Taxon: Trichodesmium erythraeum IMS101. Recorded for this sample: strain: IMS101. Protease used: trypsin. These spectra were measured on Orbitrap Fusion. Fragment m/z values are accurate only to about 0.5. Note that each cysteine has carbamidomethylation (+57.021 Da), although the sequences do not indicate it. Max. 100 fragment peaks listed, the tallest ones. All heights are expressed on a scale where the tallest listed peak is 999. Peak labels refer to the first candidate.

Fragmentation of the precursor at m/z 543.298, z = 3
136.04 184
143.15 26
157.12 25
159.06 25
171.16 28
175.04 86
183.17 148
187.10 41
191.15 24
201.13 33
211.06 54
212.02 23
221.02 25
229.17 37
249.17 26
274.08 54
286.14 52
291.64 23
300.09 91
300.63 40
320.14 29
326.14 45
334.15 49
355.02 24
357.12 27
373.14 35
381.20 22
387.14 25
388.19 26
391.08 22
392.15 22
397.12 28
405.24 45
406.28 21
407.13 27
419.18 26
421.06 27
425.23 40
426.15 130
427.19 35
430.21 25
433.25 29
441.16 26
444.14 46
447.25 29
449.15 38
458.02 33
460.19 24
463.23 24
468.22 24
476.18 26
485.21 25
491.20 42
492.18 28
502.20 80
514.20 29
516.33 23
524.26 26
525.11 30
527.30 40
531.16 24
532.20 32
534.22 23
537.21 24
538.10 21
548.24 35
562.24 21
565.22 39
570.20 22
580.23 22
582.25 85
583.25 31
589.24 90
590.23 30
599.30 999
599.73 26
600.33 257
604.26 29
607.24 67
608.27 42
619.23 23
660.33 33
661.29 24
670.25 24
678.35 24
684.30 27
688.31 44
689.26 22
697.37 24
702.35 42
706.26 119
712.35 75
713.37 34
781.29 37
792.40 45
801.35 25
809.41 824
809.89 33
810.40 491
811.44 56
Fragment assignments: 599.30 is y5; 809.41 is y7; 136.04 is Imm-Y; 706.26 is b7; 300.09 is y5^2; 175.04 is y1; 582.25 is y5-NH3; 502.20 is y4; 712.35 is y6; 274.08 is y2; 373.14 is b4; 713.37 is y6+i; 583.25 is y5-NH3+i; 388.19 is y3; 159.06 is a2
Sequence: VSADLGYIPLPNNVR
Estimated probability: 0.99
Modifications: none; Monoisotopic mass: 1626.8730 Da; Share of listed intensity explained: 43%; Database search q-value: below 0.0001; Protein match: Phosphate-binding protein (Tery_3534, Q10YQ2); Protein's organism: Trichodesmium erythraeum; Observed mass: 1626.872 Da; Order not shown by the fragments: V1-D4, L5-Y7